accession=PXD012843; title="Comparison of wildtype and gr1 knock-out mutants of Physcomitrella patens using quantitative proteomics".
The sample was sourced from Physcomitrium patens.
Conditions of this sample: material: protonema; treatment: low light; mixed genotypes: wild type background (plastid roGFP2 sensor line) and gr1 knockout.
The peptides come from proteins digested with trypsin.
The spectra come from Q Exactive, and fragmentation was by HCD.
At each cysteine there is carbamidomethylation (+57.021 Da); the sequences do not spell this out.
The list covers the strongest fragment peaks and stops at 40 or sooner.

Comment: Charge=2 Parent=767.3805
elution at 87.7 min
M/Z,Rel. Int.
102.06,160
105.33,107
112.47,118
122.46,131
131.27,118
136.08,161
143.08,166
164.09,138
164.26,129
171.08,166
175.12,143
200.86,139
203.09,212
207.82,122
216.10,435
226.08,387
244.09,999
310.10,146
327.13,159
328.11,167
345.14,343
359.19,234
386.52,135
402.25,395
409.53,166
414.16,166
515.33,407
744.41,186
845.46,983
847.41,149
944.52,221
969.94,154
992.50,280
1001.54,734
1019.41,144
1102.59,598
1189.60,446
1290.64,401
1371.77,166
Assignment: NETSTGVTNDIGAVR 99%
Mods: none | Elemental formula: C61H104N20O26 | Monoisotopic mass: 1532.7431 Da | Backbone bonds with an ion: 10 of 14 | Protein's organism: Physcomitrium patens | Specificity: one end was not made by the enzyme
Fragment matches: 102.06 (immonium E), 175.12 (y1), 216.10 (a2), 226.08 (b2-H2O), 244.09 (b2), 327.13 (b3-H2O), 328.11 (b3-NH3), 345.14 (b3), 402.25 (y4), 414.16 (b4-H2O), 515.33 (y5), 744.41 (y7), 845.46 (y8), 944.52 (y9), 1001.54 (y10), 1019.41 (b10), 1102.59 (y11), 1189.60 (y12), 1290.64 (y13)